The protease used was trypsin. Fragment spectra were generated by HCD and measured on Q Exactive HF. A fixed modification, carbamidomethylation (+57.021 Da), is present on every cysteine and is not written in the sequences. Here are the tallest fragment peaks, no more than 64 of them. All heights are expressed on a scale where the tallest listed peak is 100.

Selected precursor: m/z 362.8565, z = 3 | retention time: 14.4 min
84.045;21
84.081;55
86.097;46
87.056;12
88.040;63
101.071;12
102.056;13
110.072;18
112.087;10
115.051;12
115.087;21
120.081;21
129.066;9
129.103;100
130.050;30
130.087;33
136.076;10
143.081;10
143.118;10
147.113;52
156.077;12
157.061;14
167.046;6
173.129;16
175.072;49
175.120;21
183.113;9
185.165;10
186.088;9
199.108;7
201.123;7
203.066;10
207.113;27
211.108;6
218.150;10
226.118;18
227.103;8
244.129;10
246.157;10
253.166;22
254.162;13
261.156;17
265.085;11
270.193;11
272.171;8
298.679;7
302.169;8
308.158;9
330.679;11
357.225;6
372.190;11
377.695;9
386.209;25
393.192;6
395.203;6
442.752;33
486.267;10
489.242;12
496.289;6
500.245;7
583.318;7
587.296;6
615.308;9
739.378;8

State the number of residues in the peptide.
9 residues long.

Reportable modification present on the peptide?
Nope.

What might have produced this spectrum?
#1 DSLRPEQNK: 0.99

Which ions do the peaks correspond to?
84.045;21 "imm(E-H2O)"
84.081;55 "imm(K-NH3)"
86.097;46 "imm(L/I)"
87.056;12 "imm(N)"
88.040;63 "a1"
101.071;12 "imm(Q)"
102.056;13 "imm(E)"
110.072;18 "?"
112.087;10 "imm(R-NH3)"
115.051;12 "?"
115.087;21 "?"
120.081;21 "?"
129.066;9 "?"
129.103;100 "y1-H2O"
130.050;30 "?"
130.087;33 "y1-NH3"
136.076;10 "?"
143.081;10 "?"
143.118;10 "?"
147.113;52 "y1"
156.077;12 "?"
157.061;14 "?"
167.046;6 "?"
173.129;16 "?"
175.072;49 "a2"
175.120;21 "?"
183.113;9 "?"
185.165;10 "?"
186.088;9 "?"
199.108;7 "?"
201.123;7 "?"
203.066;10 "b2"
207.113;27 "?"
211.108;6 "?"
218.150;10 "?"
226.118;18 "?"
227.103;8 "?"
244.129;10 "y2-NH3"
246.157;10 "?"
253.166;22 "?"
254.162;13 "?"
261.156;17 "y2"
265.085;11 "?"
270.193;11 "?"
272.171;8 "?"
298.679;7 "?"
302.169;8 "?"
308.158;9 "y5 2+"
330.679;11 "?"
357.225;6 "internal SLR"
372.190;11 "y3-NH3"
377.695;9 "y6-NH3 2+"
386.209;25 "y6 2+"
393.192;6 "?"
395.203;6 "?"
442.752;33 "y7 2+"
486.267;10 "y8 2+"
489.242;12 "?"
496.289;6 "internal LRPE"
500.245;7 "y4-H2O"
583.318;7 "?"
587.296;6 "?"
615.308;9 "y5"
739.378;8 "?"

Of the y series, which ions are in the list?
y1, y2, y5, y6, y7 and y8.

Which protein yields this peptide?
DNA replication licensing factor MCM7 (mcm-7, O16297, Caenorhabditis elegans), residues 652 to 660.

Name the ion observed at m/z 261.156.
m/z 261.156 is y2: the last 2 residues (NK), charge 1+.